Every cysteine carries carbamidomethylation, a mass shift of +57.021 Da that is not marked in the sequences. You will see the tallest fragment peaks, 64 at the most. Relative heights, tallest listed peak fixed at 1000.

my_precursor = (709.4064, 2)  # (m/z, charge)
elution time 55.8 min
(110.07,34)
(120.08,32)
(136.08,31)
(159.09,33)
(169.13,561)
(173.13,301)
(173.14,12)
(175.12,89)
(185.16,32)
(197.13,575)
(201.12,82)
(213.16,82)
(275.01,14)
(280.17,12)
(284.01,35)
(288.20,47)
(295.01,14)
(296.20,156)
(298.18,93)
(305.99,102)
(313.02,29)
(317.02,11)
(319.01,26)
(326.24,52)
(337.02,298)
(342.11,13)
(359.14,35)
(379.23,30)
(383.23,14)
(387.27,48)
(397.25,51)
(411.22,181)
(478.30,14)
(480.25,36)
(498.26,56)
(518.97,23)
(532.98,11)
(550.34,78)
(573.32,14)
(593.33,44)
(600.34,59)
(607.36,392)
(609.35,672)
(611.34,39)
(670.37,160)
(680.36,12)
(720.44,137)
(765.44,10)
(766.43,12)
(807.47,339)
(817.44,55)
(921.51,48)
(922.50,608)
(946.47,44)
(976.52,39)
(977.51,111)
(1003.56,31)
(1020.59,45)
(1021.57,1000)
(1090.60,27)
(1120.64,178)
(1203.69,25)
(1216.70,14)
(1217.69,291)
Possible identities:
  SLPVVN[Deamidated]SIGYVLR | confident
Molecular formula: C65H108N16O19
Share of listed intensity explained: 82%
Cleavages seen: 11 of 12
Protein's organism: Homo sapiens
Observed mass: 1416.798 Da
Order not fixed by the main ion series: S1-L2
Annotation: {"imm. Y": 136.08, "int. PV-CO": 169.13, "a2": 173.13, "y1": 175.12, "int. VL-CO": 185.16, "int. PV": 197.13, "b2": 201.12, "int. VL": 213.16, "b3-H2O": 280.17, "y2": 288.20, "int. PVV": 296.20, "b3": 298.18, "b4-H2O": 379.23, "y3": 387.27, "b4": 397.25, "int. PVVN[Deamidated]": 411.22, "b5-H2O": 478.30, "int. PVVN[Deamidated]S": 498.26, "y4": 550.34, "b6-H2O": 593.33, "y11-H2O^2": 600.34, "y5": 607.36, "y11^2": 609.35, "b6": 611.34, "b7-H2O": 680.36, "y6": 720.44, "y7": 807.47, "y8": 922.50, "y9-H2O": 1003.56, "y9": 1021.57, "y10": 1120.64, "y11": 1217.69}

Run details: The origin of the sample is Homo sapiens. Enzyme: trypsin. The data were collected using HCD fragmentation.